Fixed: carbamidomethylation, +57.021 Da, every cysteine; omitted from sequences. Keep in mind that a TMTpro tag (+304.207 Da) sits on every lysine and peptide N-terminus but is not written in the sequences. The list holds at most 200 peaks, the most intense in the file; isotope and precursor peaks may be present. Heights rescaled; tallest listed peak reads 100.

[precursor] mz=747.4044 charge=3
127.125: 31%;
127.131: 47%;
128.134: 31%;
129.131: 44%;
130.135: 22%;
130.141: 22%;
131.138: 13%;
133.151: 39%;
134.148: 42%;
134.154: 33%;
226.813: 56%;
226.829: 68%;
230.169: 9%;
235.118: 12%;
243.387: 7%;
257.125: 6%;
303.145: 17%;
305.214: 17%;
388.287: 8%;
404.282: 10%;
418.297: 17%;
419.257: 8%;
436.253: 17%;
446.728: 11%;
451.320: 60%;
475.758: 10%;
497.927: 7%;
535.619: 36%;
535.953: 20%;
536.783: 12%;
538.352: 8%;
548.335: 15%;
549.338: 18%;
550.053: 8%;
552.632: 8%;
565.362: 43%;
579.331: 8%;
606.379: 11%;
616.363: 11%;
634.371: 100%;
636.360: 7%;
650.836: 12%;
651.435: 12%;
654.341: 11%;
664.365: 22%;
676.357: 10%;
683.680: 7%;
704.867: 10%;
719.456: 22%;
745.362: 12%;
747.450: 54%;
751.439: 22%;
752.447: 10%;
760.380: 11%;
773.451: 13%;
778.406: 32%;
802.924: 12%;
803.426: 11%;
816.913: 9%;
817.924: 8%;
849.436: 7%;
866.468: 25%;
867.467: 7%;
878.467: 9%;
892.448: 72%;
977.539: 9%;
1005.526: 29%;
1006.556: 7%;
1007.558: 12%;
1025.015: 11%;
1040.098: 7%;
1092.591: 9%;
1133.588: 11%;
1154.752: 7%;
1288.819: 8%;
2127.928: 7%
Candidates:
1. MLDNNIQQLDWNK [very high]
Modifications: only the fixed ones
Theoretical neutral mass: 2239.1916 Da
Mass error: -0.1 ppm
Intensity explained: 49%
Cleavages seen: 11 of 12
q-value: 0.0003
Precursor neutral mass: 2239.191 Da
Ion assignments:
m/z 127.125: tag reporter
m/z 127.131: tag reporter
m/z 128.134: tag reporter
m/z 129.131: tag reporter
m/z 130.135: tag reporter
m/z 130.141: tag reporter
m/z 131.138: tag reporter
m/z 133.151: tag reporter
m/z 134.148: tag reporter
m/z 134.154: tag reporter
m/z 305.214: cleaved tag
m/z 436.253: b1+
m/z 451.320: y1+
m/z 548.335: y2-NH3+
m/z 549.338: b2+
m/z 565.362: y2+
m/z 664.365: b3+
m/z 751.439: y3+
m/z 752.447: y3+ isotope
m/z 778.406: b4+
m/z 849.436: y4-NH3+
m/z 866.468: y4+
m/z 867.467: y4+ isotope
m/z 892.448: b5+
m/z 977.539: a6+
m/z 1005.526: b6+
m/z 1133.588: b7+

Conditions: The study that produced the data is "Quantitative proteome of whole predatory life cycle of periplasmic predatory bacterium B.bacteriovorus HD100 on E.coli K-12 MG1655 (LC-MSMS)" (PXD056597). The material is from Bdellovibrio bacteriovorus HD100. Experimental condition: strain: HD100 and K-12 MG1655; material: cell pellet; genotype: wild type; medium: Ca/HEPES buffer. enzyme=trypsin. Instrument | Orbitrap Fusion Lumos.